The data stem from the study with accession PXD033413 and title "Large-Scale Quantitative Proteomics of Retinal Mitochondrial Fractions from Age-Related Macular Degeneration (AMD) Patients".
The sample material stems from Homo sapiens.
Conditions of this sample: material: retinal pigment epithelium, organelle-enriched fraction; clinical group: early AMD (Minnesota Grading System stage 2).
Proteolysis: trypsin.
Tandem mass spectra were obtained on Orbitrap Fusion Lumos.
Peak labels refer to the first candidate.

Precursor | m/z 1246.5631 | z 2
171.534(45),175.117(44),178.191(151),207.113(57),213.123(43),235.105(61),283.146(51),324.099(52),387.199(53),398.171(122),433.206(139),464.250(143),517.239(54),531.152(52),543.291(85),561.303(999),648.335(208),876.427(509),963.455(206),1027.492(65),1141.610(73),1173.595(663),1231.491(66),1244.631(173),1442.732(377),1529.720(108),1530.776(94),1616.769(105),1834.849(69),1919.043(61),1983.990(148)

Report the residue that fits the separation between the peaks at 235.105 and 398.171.
Gap of 163.066 observed, consistent with residue mass 163.063 for tyrosine (Y).

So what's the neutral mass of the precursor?
The expression (m/z − 1.00728) × 2 evaluates to 2491.112 Da.

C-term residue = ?
Residue: lysine (K).

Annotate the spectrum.
464.250 = y4; 561.303 = y5; 648.335 = y6; 876.427 = y8; 963.455 = y9; 1173.595 = y11; 1244.631 = y12; 1442.732 = y14; 235.105 = b2; 398.171 = b3; 207.113 = a2

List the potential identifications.
1. YAYFNGC[+57.0215]SSPTAPLSPMSPPGYK, probability 99%